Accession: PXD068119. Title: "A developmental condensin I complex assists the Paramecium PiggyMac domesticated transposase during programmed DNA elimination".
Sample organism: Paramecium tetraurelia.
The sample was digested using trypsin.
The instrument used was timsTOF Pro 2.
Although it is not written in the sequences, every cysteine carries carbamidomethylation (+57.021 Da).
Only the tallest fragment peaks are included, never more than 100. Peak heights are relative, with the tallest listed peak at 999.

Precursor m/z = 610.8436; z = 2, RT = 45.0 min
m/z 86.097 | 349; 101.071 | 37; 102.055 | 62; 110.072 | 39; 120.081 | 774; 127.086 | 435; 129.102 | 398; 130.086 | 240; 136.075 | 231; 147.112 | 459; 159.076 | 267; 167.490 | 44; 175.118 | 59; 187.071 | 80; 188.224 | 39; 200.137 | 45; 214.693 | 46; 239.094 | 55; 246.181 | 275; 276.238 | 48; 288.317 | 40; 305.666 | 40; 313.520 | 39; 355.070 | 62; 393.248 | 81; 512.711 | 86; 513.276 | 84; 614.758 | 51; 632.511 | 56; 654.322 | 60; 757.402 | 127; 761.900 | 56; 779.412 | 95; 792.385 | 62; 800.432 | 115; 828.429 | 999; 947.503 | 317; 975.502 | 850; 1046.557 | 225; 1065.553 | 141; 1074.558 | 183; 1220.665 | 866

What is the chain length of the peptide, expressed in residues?
A total of 10 residues.

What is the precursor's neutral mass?
1219.673 Da, i.e. (m/z − 1.00728) × 2.

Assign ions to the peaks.
101.071: imm(Q)
102.055: imm(E)
120.081: imm(F)
129.102: y1-H2O
130.086: y1-NH3
147.112: y1
246.181: y2
305.666: b5²⁺
393.248: y3
513.276: b4
757.402: b6
828.429: b7
947.503: a8
975.502: b8
1046.557: y9-H2O
1074.558: b9

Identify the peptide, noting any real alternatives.
RQEVPFAFVK - 99%

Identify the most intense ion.
m/z 828.429 = b7; the first 7 residues (RQEVPFA), charge 1+.

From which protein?
60S ribosomal protein L7a (GSPATT00009683001, A0CRF1), residues 209 to 218; the same sequence is also encoded elsewhere (other genes: 5).

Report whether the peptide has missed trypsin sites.
1 in total, after R1.